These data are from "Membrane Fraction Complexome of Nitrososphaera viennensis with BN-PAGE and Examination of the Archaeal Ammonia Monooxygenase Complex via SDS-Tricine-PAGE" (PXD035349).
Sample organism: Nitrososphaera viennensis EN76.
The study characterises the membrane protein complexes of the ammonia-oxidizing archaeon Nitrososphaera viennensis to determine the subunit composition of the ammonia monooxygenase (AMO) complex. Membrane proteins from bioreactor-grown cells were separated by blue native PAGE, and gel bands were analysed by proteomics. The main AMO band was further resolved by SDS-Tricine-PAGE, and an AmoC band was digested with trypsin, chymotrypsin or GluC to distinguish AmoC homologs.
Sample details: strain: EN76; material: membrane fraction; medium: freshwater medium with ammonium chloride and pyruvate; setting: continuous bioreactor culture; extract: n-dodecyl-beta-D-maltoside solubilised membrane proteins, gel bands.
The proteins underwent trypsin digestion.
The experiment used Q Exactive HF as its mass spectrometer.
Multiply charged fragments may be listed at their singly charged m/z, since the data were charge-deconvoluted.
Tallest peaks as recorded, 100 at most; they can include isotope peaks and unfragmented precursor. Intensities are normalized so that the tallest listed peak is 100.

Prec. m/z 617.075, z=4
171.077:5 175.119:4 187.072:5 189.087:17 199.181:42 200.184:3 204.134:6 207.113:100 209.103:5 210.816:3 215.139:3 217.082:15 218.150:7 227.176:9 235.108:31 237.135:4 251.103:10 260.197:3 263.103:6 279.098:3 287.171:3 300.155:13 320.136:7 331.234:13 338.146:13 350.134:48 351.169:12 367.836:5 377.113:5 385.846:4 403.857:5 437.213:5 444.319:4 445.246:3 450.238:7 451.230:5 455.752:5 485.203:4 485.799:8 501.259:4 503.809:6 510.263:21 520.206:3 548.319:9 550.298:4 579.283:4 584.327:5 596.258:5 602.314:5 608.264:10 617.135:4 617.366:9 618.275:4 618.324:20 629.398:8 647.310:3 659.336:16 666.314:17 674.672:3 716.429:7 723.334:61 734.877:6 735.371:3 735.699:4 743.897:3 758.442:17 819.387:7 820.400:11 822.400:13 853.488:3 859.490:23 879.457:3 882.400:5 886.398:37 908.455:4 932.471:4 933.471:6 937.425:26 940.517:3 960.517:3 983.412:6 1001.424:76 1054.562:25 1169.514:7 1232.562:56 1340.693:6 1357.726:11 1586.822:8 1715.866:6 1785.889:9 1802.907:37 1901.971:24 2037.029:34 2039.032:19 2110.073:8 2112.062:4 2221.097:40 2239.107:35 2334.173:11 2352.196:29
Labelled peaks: 260.197: y2 +IK; 331.234: y3 +A; 716.429: y6 +KEQ; 853.488: y7 +H; 940.517: y8 +S; 1054.562: y9 +N; 584.327: y10 2+ +I; 1357.726: y11 +W[+3.9949]; 1586.822: y13 +TQ; 1715.866: y14 +E; 1802.907: y15 +S; 1901.971: y16 +V; 2039.032: y17 +H; 2110.073: y18 +A; 2239.107: y19 +E; 2352.196: y20 +I; 227.176: b2 +LI; 879.457: b8; 1340.693: y11-NH3; 734.877: y12-NH3 2+; 1785.889: y15-NH3; 2221.097: y19-H2O; 2334.173: y20-H2O; 199.181: a2; 320.136: int. EAH-H2O; 338.146: int. EAH; 437.213: int. EAHV; 451.230: int. IEAH; 200.184: a2 13C
Matches:
1) LIEAHVSETQW[+3.9949]INSHKEQAIK, 0.90
Calculated mass: 2464.2710 Da; Backbone bonds with an ion: 16 of 20; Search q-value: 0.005; Protein: ABC uptake transporter, substrate-binding protein (NVIE_028050, A0A060HUG7); Protein positions: 252-272; Precursor neutral mass: 2464.271 Da; Order taken from the database: T9-Q10, K16-Q18, I20-K21